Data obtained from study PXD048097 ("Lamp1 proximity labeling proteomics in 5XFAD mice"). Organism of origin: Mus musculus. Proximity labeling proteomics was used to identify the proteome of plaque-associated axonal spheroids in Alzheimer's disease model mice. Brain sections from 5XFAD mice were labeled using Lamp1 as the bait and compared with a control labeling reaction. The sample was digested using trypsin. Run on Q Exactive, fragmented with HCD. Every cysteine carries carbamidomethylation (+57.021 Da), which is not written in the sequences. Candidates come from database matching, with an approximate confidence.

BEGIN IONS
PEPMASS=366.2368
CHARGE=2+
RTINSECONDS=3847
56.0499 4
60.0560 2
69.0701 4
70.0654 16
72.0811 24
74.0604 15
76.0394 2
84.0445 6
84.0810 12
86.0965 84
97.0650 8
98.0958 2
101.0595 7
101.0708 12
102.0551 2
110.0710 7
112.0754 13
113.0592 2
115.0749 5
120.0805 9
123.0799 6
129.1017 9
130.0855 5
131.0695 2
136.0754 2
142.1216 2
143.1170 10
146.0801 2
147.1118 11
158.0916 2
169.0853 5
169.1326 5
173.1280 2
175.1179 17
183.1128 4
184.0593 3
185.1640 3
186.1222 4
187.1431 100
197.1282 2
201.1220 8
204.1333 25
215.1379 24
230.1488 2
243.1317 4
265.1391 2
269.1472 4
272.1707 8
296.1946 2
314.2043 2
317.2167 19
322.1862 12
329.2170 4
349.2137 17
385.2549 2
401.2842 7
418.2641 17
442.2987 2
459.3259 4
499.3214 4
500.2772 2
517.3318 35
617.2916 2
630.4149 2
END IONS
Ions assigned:
m/z 147.1118: y1
m/z 204.1333: y2
m/z 317.2167: y3
m/z 418.2641: y4
m/z 517.3318: y5
m/z 630.4149: y6
m/z 215.1379: b2
m/z 314.2043: b3
m/z 129.1017: y1-H2O
m/z 130.0855: y1-NH3
m/z 186.1222: y2-H2O
m/z 201.1220: y4-NH3^2+
m/z 499.3214: y5-H2O
m/z 197.1282: b2-H2O
m/z 296.1946: b3-H2O
m/z 74.0604: a1
m/z 187.1431: a2
m/z 72.0811: imm(V)
m/z 84.0810: imm(K-NH3)
m/z 86.0965: imm(L/I)
Candidate: TLVTLGK
Estimated confidence: very high
Molecular formula: C33H62N8O10 | Calculated mass: 730.4589 Da | Precursor mass error: +0.2 ppm | Share of listed intensity explained: 63% | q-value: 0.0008 | Protein match: [Pyruvate dehydrogenase (acetyl-transferring)] kinase isozyme 3, mitochondrial (Pdk3, Q922H2) | Residues: 272-278 | Species: Mus musculus | Measured neutral mass: 730.459 Da | Residues the ladder does not order: none